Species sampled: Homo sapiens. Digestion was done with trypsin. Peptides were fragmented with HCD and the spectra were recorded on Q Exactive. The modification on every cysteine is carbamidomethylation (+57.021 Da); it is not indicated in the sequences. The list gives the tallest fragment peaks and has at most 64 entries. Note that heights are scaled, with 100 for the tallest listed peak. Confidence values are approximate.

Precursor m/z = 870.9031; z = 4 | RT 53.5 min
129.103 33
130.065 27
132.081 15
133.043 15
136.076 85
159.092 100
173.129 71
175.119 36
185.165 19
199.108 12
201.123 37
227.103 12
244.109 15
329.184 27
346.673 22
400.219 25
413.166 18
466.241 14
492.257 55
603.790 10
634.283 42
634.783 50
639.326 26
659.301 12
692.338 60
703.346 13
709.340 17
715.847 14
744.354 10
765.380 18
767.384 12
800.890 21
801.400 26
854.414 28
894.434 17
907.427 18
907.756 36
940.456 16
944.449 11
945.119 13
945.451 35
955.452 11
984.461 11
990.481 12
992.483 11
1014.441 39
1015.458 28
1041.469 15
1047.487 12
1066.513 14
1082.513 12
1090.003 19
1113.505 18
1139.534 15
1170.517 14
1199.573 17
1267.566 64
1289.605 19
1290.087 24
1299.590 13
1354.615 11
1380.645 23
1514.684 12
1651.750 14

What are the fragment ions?
y1 175.12, y4 492.26, y5 639.33, y6 767.38, y7 854.41, y8 1014.44, y9 1113.51, y10 1299.59, y13 1514.68, y14 1651.75, y16++ 944.45, y19++ 1090.00, y20++ 1139.53, y23++ 1289.61, b2 201.12, b3 329.18, b4 400.22, a2 173.13, GW internal 244.11, imm C(cam) 133.04, imm Y 136.08, imm W 159.09

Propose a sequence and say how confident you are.
SLQAMGWEGNEVGSFHVHSGAWVCSQFPGYR [99%]